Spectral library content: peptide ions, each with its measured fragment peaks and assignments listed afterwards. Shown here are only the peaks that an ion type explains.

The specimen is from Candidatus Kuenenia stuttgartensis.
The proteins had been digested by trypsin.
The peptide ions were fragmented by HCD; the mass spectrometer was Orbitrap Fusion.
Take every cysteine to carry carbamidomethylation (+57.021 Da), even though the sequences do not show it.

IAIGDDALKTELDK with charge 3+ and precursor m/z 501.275
129.10 (0.211) "y1-18"
130.09 (0.117) "y1-17"
147.11 (0.219) "y1"
157.13 (1.000) "a2"
171.11 (0.049) "int IG"
185.13 (0.542) "b2"
262.14 (0.232) "y2"
286.14 (0.058) "int IGD"
288.08 (0.134) "int GDD"
359.12 (0.165) "int GDDA"
375.23 (0.132) "y3"
401.17 (0.065) "int IGDD"
459.27 (0.083) "y8^2"
472.28 (0.053) "int LKTE"
504.27 (0.071) "y4"
516.79 (0.189) "y9^2"
574.30 (0.152) "y10^2"
587.31 (0.111) "y5-18"
593.80 (0.062) "y11-18^2"
602.81 (0.918) "y11^2"
605.32 (0.340) "y5"
650.35 (0.048) "y12-18^2"
659.35 (0.662) "y12^2"
694.87 (0.362) "y13^2"
715.40 (0.046) "y6-18"
733.41 (0.387) "y6"
846.50 (0.271) "y7"
917.54 (0.170) "y8"
1032.56 (0.139) "y9"
1147.59 (0.090) "y10"
1186.60 (0.075) "y11-18"
1204.61 (0.556) "y11"
Probability correct: 0.99

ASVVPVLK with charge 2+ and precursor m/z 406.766
129.10 (0.089) "y1-18"
130.09 (0.035) "y1-17"
131.08 (0.209) "a2"
141.07 (0.023) "b2-18"
147.11 (0.093) "y1"
159.08 (0.173) "b2"
159.11 (0.183) "int SV-28"
169.13 (0.156) "int VP-28"
171.15 (0.118) "int VV-28"
187.11 (0.108) "int SV"
197.13 (0.374) "int VP"
199.15 (0.049) "int VV"
228.66 (0.040) "y4^2"
240.14 (0.209) "b3-18"
242.19 (0.064) "y2-18"
258.15 (0.045) "b3"
260.20 (0.390) "y2"
286.18 (0.020) "int SVV"
296.20 (0.095) "int VVP"
310.21 (0.244) "int PVL"
359.27 (0.061) "y3"
383.23 (0.015) "int SVVP"
395.27 (0.019) "int VVPV"
409.28 (0.069) "int VPVL"
438.31 (0.024) "y4-18"
456.32 (1.000) "y4"
555.39 (0.352) "y5"
654.46 (0.133) "y6"
741.49 (0.086) "y7"
Probability correct: 0.99

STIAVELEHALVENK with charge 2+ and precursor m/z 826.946
129.10 (0.318) "y1-18"
189.09 (0.287) "b2"
261.16 (0.498) "y2"
284.16 (0.746) "b3-18"
302.17 (0.506) "b3"
372.19 (0.302) "y3-18"
373.21 (0.908) "b4"
390.20 (0.280) "y3"
489.27 (0.297) "y4"
585.33 (0.323) "y5-17"
602.35 (0.217) "y5"
640.85 (0.208) "y11^2"
673.39 (0.327) "y6"
676.37 (0.471) "y12^2"
732.91 (0.286) "y13^2"
810.45 (0.458) "y7"
939.49 (0.473) "y8"
980.51 (0.178) "b9"
1051.55 (0.407) "b10"
1052.58 (0.492) "y9"
1163.61 (0.196) "y10-18"
1164.63 (0.389) "b11"
1181.62 (1.000) "y10"
1263.70 (0.255) "b12"
1280.69 (0.705) "y11"
1351.73 (0.611) "y12"
1392.74 (0.236) "b13"
Probability correct: 0.99